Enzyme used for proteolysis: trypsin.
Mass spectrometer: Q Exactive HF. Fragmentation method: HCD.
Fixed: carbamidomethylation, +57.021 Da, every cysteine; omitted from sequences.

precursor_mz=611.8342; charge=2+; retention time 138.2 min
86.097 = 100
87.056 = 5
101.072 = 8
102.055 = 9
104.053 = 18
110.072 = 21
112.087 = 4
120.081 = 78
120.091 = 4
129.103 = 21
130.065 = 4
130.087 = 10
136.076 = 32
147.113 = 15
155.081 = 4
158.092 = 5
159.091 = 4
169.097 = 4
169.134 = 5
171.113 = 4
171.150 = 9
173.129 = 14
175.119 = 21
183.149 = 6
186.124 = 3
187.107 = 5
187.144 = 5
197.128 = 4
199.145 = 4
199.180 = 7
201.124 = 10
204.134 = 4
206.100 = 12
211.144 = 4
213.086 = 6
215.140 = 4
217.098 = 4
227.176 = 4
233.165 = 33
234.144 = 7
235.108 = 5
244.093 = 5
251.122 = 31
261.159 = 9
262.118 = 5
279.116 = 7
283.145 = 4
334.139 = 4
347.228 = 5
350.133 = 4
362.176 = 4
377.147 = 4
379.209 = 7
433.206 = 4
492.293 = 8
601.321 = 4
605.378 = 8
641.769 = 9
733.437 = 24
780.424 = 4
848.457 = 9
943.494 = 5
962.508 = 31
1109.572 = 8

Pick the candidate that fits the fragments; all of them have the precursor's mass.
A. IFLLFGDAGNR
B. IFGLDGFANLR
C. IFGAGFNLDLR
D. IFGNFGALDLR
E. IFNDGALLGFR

Candidate E, IFNDGALLGFR.

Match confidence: confident, 99%
Matched peaks:
| m/z | ion |
|---|---|
| 86.097 | Imm-L/I |
| 87.056 | Imm-N |
| 112.087 | Imm-R-NH3 |
| 120.081 | Imm-F |
| 158.092 | y1-NH3 |
| 171.113 | internal LG |
| 175.119 | y1 |
| 199.180 | internal LL-CO |
| 227.176 | internal LL |
| 233.165 | a2 |
| 244.093 | internal DGA |
| 261.159 | b2 |
| 262.118 | internal FN |
| 377.147 | internal FND |
| 379.209 | y3 |
| 492.293 | y4 |
| 605.378 | y5 |
| 733.437 | y7 |
| 848.457 | y8 |
| 962.508 | y9 |
| 1109.572 | y10 |